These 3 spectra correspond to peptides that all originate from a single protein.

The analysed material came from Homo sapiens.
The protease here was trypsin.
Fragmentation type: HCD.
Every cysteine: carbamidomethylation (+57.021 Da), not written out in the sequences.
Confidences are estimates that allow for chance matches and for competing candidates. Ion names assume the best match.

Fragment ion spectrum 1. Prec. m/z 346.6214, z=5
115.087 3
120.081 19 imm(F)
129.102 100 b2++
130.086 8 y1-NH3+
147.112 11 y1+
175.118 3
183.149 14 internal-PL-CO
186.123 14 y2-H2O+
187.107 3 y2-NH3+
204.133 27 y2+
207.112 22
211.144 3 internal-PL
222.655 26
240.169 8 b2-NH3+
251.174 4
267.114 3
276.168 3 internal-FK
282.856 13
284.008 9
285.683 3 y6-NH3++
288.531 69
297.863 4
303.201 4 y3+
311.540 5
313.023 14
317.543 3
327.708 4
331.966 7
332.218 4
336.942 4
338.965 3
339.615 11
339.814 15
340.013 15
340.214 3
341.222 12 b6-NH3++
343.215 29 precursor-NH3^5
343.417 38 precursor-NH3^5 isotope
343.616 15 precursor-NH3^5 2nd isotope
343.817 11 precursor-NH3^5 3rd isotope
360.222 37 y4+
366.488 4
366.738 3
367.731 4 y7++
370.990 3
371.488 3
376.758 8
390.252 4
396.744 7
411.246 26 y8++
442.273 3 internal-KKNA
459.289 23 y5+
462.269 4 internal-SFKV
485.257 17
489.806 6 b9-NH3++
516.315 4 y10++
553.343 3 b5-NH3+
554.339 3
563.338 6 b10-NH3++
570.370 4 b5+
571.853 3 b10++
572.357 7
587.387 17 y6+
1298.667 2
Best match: KKKNAKPLSFKVGVGK (99%)

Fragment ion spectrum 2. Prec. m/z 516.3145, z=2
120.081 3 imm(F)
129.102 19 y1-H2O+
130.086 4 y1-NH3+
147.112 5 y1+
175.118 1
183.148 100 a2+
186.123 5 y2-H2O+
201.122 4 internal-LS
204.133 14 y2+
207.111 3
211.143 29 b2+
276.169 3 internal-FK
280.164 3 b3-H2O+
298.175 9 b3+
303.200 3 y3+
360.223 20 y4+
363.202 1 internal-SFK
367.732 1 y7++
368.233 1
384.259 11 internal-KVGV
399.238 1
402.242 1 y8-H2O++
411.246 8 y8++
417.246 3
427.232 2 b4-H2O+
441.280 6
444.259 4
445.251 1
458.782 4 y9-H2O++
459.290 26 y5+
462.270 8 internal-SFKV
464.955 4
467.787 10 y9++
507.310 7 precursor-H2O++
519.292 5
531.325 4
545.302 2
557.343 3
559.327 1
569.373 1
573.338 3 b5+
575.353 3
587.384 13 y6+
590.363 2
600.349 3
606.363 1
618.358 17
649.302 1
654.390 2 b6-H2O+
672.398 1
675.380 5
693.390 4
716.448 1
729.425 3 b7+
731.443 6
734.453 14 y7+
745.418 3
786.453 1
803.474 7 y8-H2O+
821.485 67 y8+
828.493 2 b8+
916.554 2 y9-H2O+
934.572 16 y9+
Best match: PLSFKVGVGK (99%)

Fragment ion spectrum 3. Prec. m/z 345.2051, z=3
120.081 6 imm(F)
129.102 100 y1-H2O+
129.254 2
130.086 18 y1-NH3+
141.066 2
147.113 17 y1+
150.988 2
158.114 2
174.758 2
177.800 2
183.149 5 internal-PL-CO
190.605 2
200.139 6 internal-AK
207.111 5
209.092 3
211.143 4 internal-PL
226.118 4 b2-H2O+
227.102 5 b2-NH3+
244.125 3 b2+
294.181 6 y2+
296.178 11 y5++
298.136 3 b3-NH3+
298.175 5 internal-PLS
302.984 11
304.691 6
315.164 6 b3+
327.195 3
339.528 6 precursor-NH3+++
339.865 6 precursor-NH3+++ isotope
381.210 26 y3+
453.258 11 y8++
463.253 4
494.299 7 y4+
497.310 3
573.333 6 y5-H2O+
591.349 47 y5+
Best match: KN(deam)AKPLSFK (99%)

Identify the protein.
Peptidyl-prolyl cis-trans isomerase FKBP3 (FKBP3, Q00688).

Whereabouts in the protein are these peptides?
KKKNAKPLSFKVGVGK (155-170), KNAKPLSFK (157-165), PLSFKVGVGK (161-170).

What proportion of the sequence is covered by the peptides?
16/224 residues (7%).